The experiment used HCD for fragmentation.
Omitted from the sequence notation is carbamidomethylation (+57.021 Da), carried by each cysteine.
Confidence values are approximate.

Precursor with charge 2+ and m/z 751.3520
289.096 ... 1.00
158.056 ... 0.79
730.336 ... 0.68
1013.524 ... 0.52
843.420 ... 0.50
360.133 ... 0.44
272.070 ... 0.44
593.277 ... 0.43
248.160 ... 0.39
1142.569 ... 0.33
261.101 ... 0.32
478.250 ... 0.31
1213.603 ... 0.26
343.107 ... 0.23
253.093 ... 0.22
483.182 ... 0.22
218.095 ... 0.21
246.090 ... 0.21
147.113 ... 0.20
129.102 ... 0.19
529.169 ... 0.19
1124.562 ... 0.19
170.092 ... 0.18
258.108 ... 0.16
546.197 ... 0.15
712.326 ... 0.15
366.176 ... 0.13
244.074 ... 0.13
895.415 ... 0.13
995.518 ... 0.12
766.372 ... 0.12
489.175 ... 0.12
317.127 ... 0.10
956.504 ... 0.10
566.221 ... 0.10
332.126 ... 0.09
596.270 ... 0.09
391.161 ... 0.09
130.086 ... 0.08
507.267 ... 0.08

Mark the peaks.
147.113	y1 +K
248.160	y2 +T
478.250	y4 +TE
593.277	y5 +D
730.336	y6 +H
843.420	y7 +I
956.504	y8 +I
1013.524	y9 +G
507.267	y9++
1142.569	y10 +E
1213.603	y11 +A
158.056	b1 +(+43.01)-N
289.096	b2 +M
360.133	b3 +A
489.175	b4 +E
546.197	b5 +G
129.102	y1-H2O
130.086	y1-NH3
712.326	y6-H2O
995.518	y9-H2O
1124.562	y10-H2O
272.070	b2-NH3
343.107	b3-NH3
529.169	b5-NH3
261.101	a2
253.093	internal-HD
258.108	internal-AEG
332.126	internal-MAE
366.176	internal-IHD
483.182	internal-HDTE

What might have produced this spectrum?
{"(+43.01)-NMAEGIIHDTETK": 0.99}

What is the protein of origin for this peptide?
Stress-70 protein, mitochondrial (HSPA9, P38646), residues 583 to 595.

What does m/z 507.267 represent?
That's y9++ at m/z 507.267, in other words the last 9 residues (GIIHDTETK), charge 2+.

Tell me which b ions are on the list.
b1, b2, b3, b4 and b5.

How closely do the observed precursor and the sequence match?
The expected m/z is 751.3512, making the error +1.1 ppm.